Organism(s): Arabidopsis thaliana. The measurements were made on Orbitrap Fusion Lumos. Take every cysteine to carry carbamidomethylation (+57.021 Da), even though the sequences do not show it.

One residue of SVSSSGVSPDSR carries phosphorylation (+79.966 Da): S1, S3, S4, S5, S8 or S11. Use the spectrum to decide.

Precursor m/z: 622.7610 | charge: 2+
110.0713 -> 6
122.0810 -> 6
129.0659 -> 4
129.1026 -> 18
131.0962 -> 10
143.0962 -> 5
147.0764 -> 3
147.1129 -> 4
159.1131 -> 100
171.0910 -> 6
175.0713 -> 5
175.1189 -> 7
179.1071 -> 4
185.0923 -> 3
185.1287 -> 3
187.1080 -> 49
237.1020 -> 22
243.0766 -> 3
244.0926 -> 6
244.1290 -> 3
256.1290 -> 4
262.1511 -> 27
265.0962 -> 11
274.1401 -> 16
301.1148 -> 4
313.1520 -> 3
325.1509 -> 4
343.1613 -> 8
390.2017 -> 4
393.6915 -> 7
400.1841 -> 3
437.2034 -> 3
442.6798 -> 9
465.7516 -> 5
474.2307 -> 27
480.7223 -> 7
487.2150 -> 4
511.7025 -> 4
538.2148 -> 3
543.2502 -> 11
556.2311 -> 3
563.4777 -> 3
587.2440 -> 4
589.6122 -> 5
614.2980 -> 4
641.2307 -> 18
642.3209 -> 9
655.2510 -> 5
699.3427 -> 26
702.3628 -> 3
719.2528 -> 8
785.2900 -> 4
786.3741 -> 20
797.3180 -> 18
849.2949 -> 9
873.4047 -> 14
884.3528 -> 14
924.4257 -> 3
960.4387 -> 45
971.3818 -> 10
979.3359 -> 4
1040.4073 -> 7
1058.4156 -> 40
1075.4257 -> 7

y5+ at 641.2307 and y7+ at 797.3180 can be explained by S8 but not by S5. The site that agrees with y2+ at 262.1511 and y4+ at 474.2307 is S8 and not S11. Putting the modification on S8 matches y5+ at 641.2307, y7+ at 797.3180 and y8+ at 884.3528; putting it on S4 does not. The site is S8, and the peptide is written SVSSSGVS(ph)PDSR.

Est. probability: 0.99
Marked peaks:
147.0764  internal SS-CO
159.1131  a2+
175.0713  internal SS
175.1189  y1+
187.1080  b2+
244.1290  internal SGV
256.1290  b3-H2O+
262.1511  y2+
274.1401  b3+
343.1613  b4-H2O+
393.6915  y8-H3PO4++
437.2034  y9-H3PO4++
442.6798  y8++
474.2307  y4+
480.7223  y10-H3PO4++
487.2150  b6-H2O+
543.2502  y5-H3PO4+
641.2307  y5+
642.3209  y6-H3PO4+
699.3427  y7-H3PO4+
786.3741  y8-H3PO4+
797.3180  y7+
873.4047  y9-H3PO4+
884.3528  y8+
960.4387  y10-H3PO4+
971.3818  y9+
1040.4073  y10-H2O+
1058.4156  y10+